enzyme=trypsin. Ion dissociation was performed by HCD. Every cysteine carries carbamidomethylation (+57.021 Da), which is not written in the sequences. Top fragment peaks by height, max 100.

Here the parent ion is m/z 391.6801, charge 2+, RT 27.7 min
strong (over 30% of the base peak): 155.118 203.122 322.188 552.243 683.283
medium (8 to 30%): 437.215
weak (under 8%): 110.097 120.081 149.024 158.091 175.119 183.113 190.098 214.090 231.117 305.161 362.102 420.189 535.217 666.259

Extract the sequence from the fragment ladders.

With a charge of 2+, the precursor at m/z 391.6801 amounts to 781.346 Da as a neutral molecule.

Reading from the C-terminal end, the y series starts at water plus a proton (19.018):
y1 175.119: +156.101 = R
y2 322.188: +147.069 = F
y3 437.215: +115.027 = D
y4 552.243: +115.028 = D
y5 683.283: +131.040 = M
From: last y ion; to: whole peptide (MH+); difference: 99.07 = V

Result: VMDDFR, 781.343 Da (calculated).

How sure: very high
Fragment assignments:
| m/z | ion |
|---|---|
| 120.081 | F immonium |
| 158.091 | y1-NH3 |
| 175.119 | y1 |
| 203.122 | a2 |
| 231.117 | b2 |
| 305.161 | y2-NH3 |
| 322.188 | y2 |
| 362.102 | internal-MDD |
| 420.189 | y3-NH3 |
| 437.215 | y3 |
| 535.217 | y4-NH3 |
| 552.243 | y4 |
| 666.259 | y5-NH3 |
| 683.283 | y5 |